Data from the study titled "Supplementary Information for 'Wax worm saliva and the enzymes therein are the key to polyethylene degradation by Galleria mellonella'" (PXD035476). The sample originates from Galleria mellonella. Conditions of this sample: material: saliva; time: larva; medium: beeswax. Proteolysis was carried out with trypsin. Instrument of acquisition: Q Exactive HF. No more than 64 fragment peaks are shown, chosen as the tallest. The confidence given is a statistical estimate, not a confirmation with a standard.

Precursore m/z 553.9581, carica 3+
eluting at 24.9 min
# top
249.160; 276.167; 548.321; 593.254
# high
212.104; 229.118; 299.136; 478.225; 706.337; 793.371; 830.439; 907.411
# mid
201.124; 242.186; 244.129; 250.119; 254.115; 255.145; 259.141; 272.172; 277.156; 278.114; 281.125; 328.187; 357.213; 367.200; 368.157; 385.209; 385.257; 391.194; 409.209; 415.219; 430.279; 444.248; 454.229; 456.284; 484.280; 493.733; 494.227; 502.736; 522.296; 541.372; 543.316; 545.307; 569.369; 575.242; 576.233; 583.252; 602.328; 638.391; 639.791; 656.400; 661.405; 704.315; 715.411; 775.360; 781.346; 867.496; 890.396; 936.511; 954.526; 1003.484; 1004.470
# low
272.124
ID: IKDLVSPNSLDSDTR
Conf.: almost certain, 99%
Precursor mass error: +3.0 ppm | Bond coverage: 11 of 14
Labelled peaks:
ion	m/z
y2	276.167
y5	593.254
y4	478.225
y7	793.371
y6	706.337
internal SPN	299.136
y8	907.411
internal DL	229.118
internal PN	212.104
b6	656.400
internal SL	201.124
b5	569.369
b3	357.213
internal KDLV	456.284
internal DLV	328.187
internal SPN-H2O	281.125
y9++	502.736
y9	1004.470
y2-NH3	259.141
b8	867.496
internal KD	244.129
b9-H2O	936.511
b6-H2O	638.391
y5-H2O	575.242
y9-H2O++	493.733
internal DLVS	415.219
b2	242.186
b9	954.526
y3	391.194
y9-NH3++	494.227
y7-H2O	775.360
a5	541.372